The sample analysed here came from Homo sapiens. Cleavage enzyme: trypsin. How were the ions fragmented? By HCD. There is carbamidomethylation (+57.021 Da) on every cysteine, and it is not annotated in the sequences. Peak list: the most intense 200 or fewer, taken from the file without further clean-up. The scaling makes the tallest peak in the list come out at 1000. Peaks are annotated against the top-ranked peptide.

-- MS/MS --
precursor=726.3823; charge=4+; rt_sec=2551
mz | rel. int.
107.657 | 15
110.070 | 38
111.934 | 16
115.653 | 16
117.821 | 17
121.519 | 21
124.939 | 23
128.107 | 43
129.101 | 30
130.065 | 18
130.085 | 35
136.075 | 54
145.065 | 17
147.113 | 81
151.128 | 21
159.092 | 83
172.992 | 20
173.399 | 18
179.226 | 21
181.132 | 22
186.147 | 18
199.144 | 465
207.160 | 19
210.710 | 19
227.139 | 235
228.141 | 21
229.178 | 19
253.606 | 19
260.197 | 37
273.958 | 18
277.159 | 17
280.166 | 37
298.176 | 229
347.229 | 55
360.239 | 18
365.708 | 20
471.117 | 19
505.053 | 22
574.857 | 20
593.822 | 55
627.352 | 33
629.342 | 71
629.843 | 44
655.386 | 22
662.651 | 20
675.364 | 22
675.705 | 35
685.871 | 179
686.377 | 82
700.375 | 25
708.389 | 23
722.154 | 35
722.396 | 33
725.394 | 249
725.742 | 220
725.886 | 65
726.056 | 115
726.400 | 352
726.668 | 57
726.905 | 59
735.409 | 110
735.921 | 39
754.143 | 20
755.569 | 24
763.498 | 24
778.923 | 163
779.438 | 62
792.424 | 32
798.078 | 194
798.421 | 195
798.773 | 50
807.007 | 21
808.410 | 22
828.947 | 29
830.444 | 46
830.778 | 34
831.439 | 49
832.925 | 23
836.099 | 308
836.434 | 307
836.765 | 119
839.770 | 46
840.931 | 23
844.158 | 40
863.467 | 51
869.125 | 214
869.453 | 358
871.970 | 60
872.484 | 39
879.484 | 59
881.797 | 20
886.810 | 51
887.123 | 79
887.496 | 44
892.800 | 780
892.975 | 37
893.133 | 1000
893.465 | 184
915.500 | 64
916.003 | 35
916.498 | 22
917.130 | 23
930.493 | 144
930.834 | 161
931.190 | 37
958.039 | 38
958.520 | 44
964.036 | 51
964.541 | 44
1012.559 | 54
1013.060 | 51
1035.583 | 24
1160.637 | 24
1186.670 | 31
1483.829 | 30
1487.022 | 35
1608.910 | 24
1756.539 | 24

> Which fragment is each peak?
147.11: y(1), 260.20: y(2), 347.23: y(3), 593.82: y(11)²⁺, 629.34: y(12)²⁺, 685.87: y(13)²⁺, 735.41: y(14)²⁺, 778.92: y(15)²⁺, 871.97: y(16)²⁺, 675.36: y(19)³⁺, 798.08: y(22)³⁺, 836.10: y(23)³⁺, 869.13: y(24)³⁺, 892.80: y(25)³⁺, 930.49: y(26)³⁺, 227.14: b(2), 298.18: b(3), 879.48: b(8), 881.80: b(25)³⁺, 129.10: y(1)-H2O, 130.09: y(1)-NH3, 887.50: y(8)-H2O, 280.17: b(3)-H2O, 958.52: b(9)-H2O, 199.14: a(2), 110.07: Imm-H, 159.09: Imm-W, 228.14: b(2) 13C, 629.84: y(12)²⁺ 13C, 686.38: y(13)²⁺ 13C, 836.43: y(23)³⁺ 13C, 836.77: y(23)³⁺ 13C2, 869.45: y(24)³⁺ 13C, 893.13: y(25)³⁺ 13C, 893.47: y(25)³⁺ 13C2, 930.83: y(26)³⁺ 13C

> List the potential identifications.
[+42.0106]-ALAVNPRDPPSWSVLAGHSRTVSDSIK
How sure: 99%
Lower-ranked matches: n/a